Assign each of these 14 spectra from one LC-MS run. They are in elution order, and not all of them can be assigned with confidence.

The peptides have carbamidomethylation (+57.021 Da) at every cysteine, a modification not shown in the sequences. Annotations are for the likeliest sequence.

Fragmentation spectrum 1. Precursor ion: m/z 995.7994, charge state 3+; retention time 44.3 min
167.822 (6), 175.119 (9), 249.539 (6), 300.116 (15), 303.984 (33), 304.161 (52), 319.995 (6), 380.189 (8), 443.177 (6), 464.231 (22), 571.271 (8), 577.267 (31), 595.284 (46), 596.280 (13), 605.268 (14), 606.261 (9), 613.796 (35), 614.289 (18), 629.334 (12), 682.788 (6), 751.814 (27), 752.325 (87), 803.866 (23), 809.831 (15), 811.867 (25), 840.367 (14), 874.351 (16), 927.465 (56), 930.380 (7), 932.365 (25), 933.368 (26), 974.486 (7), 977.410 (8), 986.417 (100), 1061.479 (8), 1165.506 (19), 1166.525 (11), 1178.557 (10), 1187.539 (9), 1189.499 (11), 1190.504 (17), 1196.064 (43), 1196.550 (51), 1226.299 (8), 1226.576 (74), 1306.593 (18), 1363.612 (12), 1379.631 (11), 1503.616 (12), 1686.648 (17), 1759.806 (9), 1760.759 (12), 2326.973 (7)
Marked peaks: {"175.119": "y1 +R", "629.334": "y7", "927.465": "y10 +P(ox)GQ", "464.231": "y10²⁺", "1226.576": "y13 +P(ox)GE", "613.796": "y13²⁺", "811.867": "y17²⁺", "1196.064": "y25²⁺", "380.189": "b5", "595.284": "b8 +SGA", "974.486": "b12", "1178.557": "b14 +GF", "1306.593": "b15 +Q", "1363.612": "b16 +G", "1759.806": "b20", "605.268": "y13-NH3²⁺", "1061.479": "y22-H2O²⁺", "1187.539": "y25-NH3²⁺", "577.267": "b8-H2O"}
Interpretation: GPPGASGAPGPQGFQGPP(ox)GEP(ox)GEP(ox)GQTGPAGAR
P(correct): 20%
Next best: GPPGASGAP(ox)GPQGFQGPPGEP(ox)GEP(ox)GQTGPAGAR (15%)

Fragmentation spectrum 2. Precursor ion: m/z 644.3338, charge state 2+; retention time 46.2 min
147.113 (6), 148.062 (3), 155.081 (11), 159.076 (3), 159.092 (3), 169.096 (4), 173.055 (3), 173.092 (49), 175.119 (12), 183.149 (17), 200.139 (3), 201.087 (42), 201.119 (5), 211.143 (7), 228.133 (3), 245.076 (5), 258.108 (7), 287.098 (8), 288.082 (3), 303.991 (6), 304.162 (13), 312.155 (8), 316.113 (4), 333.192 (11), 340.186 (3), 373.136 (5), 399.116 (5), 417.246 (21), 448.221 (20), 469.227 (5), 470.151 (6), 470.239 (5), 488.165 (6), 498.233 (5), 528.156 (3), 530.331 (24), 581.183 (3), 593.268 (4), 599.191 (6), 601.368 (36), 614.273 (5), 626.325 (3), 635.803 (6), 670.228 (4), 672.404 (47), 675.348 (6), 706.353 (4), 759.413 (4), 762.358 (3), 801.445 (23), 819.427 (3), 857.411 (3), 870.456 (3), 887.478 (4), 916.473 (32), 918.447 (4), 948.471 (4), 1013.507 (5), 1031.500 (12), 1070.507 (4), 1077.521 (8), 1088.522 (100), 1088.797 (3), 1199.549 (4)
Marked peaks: {"147.113": "y1 +K", "593.268": "y5", "706.353": "y6 +I", "819.427": "y7 +I", "948.471": "y8 +E", "1077.521": "y9 +E", "211.143": "b2 +PI", "340.186": "b3 +E", "469.227": "b4 +E", "183.149": "a2"}
Interpretation: PIEEIIM(ox)QNGK
P(correct): 70%
Next best: -

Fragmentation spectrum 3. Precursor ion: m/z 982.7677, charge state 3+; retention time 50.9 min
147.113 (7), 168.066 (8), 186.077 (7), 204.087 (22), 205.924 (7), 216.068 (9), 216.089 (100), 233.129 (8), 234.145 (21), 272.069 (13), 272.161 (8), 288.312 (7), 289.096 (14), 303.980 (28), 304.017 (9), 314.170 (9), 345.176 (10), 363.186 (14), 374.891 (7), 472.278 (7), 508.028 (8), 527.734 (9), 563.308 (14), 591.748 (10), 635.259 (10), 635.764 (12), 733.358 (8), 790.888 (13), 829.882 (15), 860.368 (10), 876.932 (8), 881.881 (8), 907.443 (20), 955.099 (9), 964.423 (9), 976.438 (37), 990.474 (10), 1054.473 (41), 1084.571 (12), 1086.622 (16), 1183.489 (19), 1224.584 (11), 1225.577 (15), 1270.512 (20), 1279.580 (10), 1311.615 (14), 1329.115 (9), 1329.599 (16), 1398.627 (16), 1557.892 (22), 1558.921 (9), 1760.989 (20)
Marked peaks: {"147.113": "y1 +K", "234.145": "y2 +S", "363.186": "y3 +E", "563.308": "y5 +SL", "907.443": "y8 +DTQ", "1054.473": "y9 +M(ox)", "527.734": "y9²⁺", "1224.584": "y11 +GI", "1311.615": "y12 +S", "1398.627": "y13 +S", "829.882": "y15²⁺ +PY", "1329.115": "y25²⁺", "289.096": "b2 +QC", "345.176": "y3-H2O", "990.474": "y9-CH4SO", "272.069": "b2-NH3", "1183.489": "b11-NH3", "591.748": "b11-H2O²⁺", "1270.512": "b12-NH3", "635.259": "b12-H2O²⁺", "635.764": "b12-NH3²⁺", "976.438": "prec-H2O³⁺", "1225.577": "y11+i"}
Interpretation: QCTETSGIHADSPYSSGIM(ox)DTQSLESK via the M+1 peak
P(correct): 90%
Next best: -
Modifications: oxidation on M19

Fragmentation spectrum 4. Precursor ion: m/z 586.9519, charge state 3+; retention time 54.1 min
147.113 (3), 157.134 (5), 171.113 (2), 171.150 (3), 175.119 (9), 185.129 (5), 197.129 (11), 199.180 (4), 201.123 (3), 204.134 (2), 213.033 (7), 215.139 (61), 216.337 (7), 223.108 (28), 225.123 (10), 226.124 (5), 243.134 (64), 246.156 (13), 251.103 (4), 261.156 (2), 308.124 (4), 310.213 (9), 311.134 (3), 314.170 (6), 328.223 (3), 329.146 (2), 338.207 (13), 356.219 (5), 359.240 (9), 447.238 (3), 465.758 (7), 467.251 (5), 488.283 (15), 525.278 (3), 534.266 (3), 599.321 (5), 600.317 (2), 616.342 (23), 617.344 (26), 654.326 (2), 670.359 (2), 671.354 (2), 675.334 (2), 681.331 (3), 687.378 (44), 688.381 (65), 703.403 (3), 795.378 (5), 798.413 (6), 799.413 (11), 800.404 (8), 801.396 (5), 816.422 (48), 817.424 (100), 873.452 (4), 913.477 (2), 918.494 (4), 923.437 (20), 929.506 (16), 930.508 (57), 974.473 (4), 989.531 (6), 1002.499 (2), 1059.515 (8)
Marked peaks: {"147.113": "y1 +K", "204.134": "y2 +G", "525.278": "y5 +SPH", "800.404": "y7 +FQ"}
Interpretation: DKPDN(deam)FQLFQSPHGK
P(correct): 20%
Next best: DKPDNFQ(deam)LFQSPHGK (10%)

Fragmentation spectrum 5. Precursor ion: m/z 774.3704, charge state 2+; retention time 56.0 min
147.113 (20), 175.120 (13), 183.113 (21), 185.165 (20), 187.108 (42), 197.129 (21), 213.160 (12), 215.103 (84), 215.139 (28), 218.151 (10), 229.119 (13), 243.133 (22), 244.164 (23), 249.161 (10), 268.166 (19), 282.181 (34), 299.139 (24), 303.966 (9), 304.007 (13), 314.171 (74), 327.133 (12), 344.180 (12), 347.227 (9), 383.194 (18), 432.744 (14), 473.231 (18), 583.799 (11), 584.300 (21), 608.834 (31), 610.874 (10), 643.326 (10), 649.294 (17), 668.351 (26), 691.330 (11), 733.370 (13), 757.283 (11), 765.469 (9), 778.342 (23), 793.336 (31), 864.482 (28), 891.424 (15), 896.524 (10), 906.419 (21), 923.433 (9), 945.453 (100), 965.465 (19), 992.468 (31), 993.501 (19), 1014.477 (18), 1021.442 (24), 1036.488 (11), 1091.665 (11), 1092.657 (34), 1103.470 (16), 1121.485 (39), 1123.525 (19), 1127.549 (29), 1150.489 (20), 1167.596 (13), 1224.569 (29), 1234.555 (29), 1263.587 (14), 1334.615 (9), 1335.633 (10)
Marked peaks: {"147.113": "y1 +K", "218.151": "y2 +A", "733.370": "y7", "1121.485": "y10 +CP(ox)D", "1234.555": "y11 +I", "215.103": "b2 +DV", "314.171": "b3 +V", "1103.470": "y10-H2O", "187.108": "a2"}
Interpretation: DVVICP(ox)DASLEDAK
P(correct): 30%
Next best: -

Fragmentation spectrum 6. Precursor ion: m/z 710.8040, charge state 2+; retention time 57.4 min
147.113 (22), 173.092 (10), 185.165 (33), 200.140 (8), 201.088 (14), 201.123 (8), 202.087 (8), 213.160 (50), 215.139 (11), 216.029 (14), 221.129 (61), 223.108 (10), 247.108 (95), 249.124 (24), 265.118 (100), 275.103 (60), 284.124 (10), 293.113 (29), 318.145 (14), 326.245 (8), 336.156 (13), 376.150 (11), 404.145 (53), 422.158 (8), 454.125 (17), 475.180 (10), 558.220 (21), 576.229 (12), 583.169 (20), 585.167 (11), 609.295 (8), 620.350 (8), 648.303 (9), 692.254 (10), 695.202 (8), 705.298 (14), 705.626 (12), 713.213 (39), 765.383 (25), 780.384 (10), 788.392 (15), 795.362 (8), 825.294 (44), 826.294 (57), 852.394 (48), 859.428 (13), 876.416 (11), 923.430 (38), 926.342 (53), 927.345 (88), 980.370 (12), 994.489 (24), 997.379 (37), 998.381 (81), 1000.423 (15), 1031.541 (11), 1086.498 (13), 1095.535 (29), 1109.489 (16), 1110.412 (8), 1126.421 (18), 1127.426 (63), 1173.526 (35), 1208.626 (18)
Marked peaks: {"147.113": "y1 +K", "852.394": "y7", "923.430": "y8 +A", "1086.498": "y9 +Y", "1173.526": "y10 +S"}
Interpretation: MDSYAQDMHPPK via the M+1 peak
P(correct): 55%
Next best: -

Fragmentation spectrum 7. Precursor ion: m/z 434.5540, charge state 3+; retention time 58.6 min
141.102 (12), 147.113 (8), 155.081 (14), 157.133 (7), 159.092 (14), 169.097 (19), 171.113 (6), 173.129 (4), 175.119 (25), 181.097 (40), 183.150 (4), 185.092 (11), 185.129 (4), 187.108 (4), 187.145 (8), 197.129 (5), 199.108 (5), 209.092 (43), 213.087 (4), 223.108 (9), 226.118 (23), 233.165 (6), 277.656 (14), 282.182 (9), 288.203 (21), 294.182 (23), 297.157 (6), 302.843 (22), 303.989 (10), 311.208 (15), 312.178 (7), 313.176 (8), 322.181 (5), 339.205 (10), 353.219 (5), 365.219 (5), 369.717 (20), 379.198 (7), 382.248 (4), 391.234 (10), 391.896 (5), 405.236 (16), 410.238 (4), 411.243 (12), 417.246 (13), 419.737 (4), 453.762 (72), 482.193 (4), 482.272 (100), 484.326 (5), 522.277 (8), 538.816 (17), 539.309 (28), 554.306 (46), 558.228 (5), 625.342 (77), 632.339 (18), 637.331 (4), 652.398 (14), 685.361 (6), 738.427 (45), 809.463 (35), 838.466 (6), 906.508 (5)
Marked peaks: {"175.119": "y1 +R", "312.178": "y2 +H", "411.243": "y3 +V", "539.309": "y4 +Q", "652.398": "y5 +I", "838.466": "y6 +W", "419.737": "y6²⁺", "213.087": "b2 +DP", "522.277": "y4-NH3", "185.092": "a2", "159.092": "imm. W"}
Interpretation: DPSYWIQVHR via the M+1 peak
P(correct): 90%
Next best: -
Modifications: none

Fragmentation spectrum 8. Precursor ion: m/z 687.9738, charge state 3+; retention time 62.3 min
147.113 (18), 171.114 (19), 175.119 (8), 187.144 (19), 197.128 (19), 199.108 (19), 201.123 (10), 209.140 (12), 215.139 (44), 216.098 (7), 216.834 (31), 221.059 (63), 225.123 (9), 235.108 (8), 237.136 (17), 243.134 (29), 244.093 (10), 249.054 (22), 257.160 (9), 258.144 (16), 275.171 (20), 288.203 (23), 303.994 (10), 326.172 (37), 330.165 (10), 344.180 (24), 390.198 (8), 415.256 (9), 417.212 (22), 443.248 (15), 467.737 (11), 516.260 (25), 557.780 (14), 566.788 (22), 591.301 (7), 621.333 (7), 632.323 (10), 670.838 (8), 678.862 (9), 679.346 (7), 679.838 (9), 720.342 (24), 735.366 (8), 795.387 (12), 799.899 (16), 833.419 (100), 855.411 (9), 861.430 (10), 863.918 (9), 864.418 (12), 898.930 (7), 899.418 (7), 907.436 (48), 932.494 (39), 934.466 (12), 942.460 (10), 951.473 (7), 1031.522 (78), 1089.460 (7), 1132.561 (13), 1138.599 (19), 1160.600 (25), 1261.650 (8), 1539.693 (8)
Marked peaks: no ion series assigned
Interpretation: unknown

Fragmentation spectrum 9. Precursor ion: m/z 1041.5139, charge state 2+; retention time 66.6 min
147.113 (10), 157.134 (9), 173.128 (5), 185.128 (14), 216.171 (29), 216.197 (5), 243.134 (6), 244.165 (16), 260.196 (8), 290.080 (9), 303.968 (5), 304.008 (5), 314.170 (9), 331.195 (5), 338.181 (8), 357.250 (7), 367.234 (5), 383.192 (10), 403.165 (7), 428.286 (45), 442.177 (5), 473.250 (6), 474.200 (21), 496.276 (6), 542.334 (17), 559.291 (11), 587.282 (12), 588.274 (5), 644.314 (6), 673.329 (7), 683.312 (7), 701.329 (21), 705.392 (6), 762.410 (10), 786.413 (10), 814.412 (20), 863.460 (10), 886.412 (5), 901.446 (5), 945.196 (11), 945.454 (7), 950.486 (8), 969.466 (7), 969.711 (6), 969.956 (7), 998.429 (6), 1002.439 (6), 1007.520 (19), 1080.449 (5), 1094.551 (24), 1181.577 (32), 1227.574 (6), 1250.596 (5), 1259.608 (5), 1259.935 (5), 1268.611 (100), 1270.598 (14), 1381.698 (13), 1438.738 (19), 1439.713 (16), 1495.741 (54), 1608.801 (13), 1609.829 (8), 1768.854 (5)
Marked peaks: {"147.113": "y1 +K", "260.196": "y2 +L", "428.286": "y4 +PA", "542.334": "y5 +N", "705.392": "y6 +Y", "762.410": "y7 +G", "863.460": "y8 +T", "950.486": "y9 +S", "1007.520": "y10 +G", "1094.551": "y11 +S", "1181.577": "y12 +S", "1268.611": "y13 +S", "1381.698": "y14 +I", "1438.738": "y15 +G", "1495.741": "y16 +G", "1608.801": "y17 +L", "1768.854": "y18 +C", "185.128": "b2 +AL", "314.170": "b3 +E", "474.200": "b4 +C", "587.282": "b5 +L", "644.314": "b6 +G", "701.329": "b7 +G", "814.412": "b8 +I", "901.446": "b9 +S", "1250.596": "y13-H2O", "683.312": "b7-H2O", "157.134": "a2", "559.291": "a5", "673.329": "a7", "786.413": "a8", "243.134": "int LE", "290.080": "int EC", "403.165": "int LEC"}
Interpretation: ALECLGGISSSGSTGYNPALK
P(correct): 75%
Next best: -

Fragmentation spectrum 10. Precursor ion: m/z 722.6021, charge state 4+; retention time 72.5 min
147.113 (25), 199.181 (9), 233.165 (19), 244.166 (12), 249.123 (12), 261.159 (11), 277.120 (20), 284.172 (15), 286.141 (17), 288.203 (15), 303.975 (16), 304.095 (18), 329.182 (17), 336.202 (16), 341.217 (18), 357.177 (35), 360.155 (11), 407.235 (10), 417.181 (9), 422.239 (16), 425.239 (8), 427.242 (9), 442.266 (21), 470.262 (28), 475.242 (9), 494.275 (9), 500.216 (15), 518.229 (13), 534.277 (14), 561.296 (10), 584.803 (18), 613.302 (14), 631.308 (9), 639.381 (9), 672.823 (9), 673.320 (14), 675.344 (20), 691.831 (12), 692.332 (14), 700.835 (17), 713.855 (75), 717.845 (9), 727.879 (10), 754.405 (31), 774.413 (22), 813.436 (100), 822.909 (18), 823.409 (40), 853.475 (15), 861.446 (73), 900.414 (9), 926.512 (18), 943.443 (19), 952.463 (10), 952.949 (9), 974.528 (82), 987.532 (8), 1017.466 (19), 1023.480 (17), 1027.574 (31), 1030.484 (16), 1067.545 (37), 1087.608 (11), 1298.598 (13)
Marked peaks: {"147.113": "y1 +K", "284.172": "y2 +H", "639.381": "y5 +ELI", "754.405": "y6 +D", "853.475": "y7 +V", "427.242": "y7²⁺", "672.823": "y25⁴⁺", "336.202": "b3 +VVH", "407.235": "b4 +A", "952.949": "b19²⁺", "1017.466": "b20²⁺ +E", "613.302": "y11-H2O²⁺", "900.414": "b18-H2O²⁺", "717.845": "prec-H2O⁴⁺"}
Interpretation: VVHAMDGTAEN(deam)GIHPLSSSEVDELIHK via the M+1 peak
P(correct): 90%
Next best: -
Modifications: deamidation on N11

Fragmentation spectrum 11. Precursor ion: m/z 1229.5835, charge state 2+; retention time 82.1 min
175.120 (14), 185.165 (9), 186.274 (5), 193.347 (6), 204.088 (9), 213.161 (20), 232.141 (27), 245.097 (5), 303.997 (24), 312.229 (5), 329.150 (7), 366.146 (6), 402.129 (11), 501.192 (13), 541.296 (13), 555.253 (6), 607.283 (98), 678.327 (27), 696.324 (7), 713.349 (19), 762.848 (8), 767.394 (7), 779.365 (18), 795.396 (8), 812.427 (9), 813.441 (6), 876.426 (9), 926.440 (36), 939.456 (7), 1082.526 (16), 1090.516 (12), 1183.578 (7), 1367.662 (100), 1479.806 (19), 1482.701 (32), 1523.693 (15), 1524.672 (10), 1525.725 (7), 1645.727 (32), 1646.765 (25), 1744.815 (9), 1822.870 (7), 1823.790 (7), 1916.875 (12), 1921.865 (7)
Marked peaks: {"175.120": "y1 +R", "232.141": "y2 +G", "607.283": "y5 +PYD", "678.327": "y6 +A", "779.365": "y7 +T", "926.440": "y8 +F", "1082.526": "y10 +GV", "1183.578": "y11 +T", "1367.662": "y13 +PS", "1482.701": "y14 +D", "1645.727": "y15 +Y", "1744.815": "y16 +V", "1916.875": "y18 +GD", "213.161": "b2 +VL", "312.229": "b3 +V", "541.296": "b5 +ND", "713.349": "b7 +GD", "812.427": "b8 +V", "1090.516": "b10 +YD", "696.324": "b7-NH3", "795.396": "b8-NH3", "185.165": "a2", "329.150": "int VND", "402.129": "int NDGD"}
Interpretation: VLVNDGDVYDPSTGVFTAPYDGR via the M+1 peak
P(correct): 99%
Next best: -
Modifications: none

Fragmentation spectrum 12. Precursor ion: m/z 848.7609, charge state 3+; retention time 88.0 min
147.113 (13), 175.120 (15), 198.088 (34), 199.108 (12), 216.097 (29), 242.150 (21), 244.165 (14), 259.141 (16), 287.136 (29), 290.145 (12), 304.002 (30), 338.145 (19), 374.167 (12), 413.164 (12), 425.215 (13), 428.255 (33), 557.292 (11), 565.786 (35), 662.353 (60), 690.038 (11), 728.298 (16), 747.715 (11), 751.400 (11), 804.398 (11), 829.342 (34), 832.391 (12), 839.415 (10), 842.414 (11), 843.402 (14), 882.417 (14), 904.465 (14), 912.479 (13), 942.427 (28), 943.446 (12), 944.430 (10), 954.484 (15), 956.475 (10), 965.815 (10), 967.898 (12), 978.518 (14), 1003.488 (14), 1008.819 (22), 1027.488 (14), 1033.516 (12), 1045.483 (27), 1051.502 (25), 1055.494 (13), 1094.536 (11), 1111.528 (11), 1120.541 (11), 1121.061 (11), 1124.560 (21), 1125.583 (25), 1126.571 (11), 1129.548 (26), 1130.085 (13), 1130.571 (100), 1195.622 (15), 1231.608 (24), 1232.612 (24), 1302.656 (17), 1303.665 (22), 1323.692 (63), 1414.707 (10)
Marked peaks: no ion series assigned
Interpretation: unassigned

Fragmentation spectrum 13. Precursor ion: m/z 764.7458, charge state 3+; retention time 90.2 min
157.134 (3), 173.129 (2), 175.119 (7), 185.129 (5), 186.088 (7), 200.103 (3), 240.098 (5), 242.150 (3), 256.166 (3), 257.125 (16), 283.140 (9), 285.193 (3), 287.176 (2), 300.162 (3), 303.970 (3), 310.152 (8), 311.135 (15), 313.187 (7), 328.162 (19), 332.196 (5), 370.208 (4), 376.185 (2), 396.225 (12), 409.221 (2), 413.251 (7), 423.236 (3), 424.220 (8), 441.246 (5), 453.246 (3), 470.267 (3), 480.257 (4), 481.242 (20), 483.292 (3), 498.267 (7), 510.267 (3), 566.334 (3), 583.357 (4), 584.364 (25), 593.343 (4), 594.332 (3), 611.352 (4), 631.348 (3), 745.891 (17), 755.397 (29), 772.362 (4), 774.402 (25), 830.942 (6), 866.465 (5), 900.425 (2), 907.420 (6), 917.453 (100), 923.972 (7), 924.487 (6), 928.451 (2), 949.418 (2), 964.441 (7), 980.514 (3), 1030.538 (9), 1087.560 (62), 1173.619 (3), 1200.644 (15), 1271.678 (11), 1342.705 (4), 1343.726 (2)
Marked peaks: {"175.119": "y1 +R", "584.364": "y5", "745.891": "y15²⁺", "774.402": "y16²⁺ +G", "830.942": "y17²⁺ +L", "866.465": "y18²⁺ +A", "923.972": "y19²⁺ +D", "980.514": "y20²⁺ +L", "185.129": "b2 +AL", "332.196": "b3 +F", "631.348": "b6 +LDA", "157.134": "a2"}
Interpretation: ALFLDALGPPPVTGEGGDPGVRR via the M+1 peak
P(correct): 90%
Next best: -
Modifications: none

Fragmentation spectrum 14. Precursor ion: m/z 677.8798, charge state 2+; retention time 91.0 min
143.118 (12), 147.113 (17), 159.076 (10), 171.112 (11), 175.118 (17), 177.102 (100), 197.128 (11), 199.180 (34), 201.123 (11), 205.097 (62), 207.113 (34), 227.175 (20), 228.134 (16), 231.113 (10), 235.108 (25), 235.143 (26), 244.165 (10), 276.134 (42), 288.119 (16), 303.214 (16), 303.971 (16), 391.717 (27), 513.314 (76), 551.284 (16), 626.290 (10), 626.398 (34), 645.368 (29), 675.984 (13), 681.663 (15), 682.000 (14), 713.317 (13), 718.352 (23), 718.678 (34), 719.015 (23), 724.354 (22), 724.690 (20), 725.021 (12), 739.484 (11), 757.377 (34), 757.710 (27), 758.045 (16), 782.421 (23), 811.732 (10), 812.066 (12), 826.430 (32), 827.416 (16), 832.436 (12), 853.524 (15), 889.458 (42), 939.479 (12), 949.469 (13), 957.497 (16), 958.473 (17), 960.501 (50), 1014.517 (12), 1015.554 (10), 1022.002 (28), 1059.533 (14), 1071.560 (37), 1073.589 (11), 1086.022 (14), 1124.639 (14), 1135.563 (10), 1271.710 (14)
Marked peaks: {"175.118": "y1 +R", "513.314": "y4 +PLQ", "626.398": "y5 +I", "739.484": "y6 +I", "1071.560": "y9 +GCN(deam)", "171.112": "b2 +GL", "143.118": "a2"}
Interpretation: GLLGCN(deam)IIPLQR
P(correct): 45%
Next best: -

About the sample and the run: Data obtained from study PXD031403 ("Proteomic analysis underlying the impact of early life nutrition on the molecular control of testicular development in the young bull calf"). Source organism: Bos taurus. Experimental condition: material: testes parenchyma. The proteins had been digested by trypsin. Mass spectrometer Q Exactive, fragmentation HCD.